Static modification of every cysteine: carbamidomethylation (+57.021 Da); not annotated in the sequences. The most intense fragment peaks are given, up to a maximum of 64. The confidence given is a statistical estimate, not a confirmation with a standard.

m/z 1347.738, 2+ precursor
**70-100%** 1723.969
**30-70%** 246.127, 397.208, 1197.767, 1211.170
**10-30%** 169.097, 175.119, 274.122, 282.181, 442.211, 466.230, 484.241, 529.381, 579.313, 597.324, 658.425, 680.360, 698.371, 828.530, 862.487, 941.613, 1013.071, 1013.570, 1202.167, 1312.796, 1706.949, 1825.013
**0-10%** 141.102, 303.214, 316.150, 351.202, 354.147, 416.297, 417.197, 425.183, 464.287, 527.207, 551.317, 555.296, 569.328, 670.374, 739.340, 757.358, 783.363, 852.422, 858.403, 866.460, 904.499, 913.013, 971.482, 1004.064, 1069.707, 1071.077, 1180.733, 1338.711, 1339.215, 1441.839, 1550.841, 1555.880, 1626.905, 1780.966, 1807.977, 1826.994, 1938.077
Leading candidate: CIPALDSLTPANEDQKIGIEIIKR - very strong
Explained intensity: 85%; Cleavages seen: 20 of 23; From protein: 60 kDa heat shock protein, mitochondrial (HSPD1, P10809); Measured neutral mass: 2693.461 Da
Peak identities:
y15+ 1723.969
int. PALD 397.208
a2+ 246.127
y22++ 1211.170
y10+ 1197.767
y7+ 828.530
b2+ 274.122
y15++ 862.487
y1+ 175.119
y16+ 1825.013
int. IPA 282.181
b4+ 442.211
y8+ 941.613
y18++ iso1 1013.570
int. PA 169.097
int. PALDS 484.241
y11+ 1312.796
y5+ 658.425
int. PALDSL 597.324
y18++ 1013.071
y15-NH3+ 1706.949
y22-H2O++ 1202.167
y4+ 529.381
y3+ 416.297
p-NH3++ 1339.215
y13+ 1555.880
int. PANED 527.207
y16++ 913.013
b5+ 555.296
y9+ 1069.707
y12+ 1441.839
y2+ 303.214
b7+ 757.358
y14+ 1626.905
int. PA-CO 141.102
b7-H2O+ 739.340
int. LDS 316.150
int. DSLT 417.197
b8-H2O+ 852.422
y10-NH3+ 1180.733
p-H2O++ 1338.711
y16-NH3++ 904.499
y18-H2O++ 1004.064
y16-NH3+ 1807.977
b9+ 971.482

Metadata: organism=Homo sapiens. The protein sample was treated with trypsin for digestion. The technique used to fragment the peptides was HCD.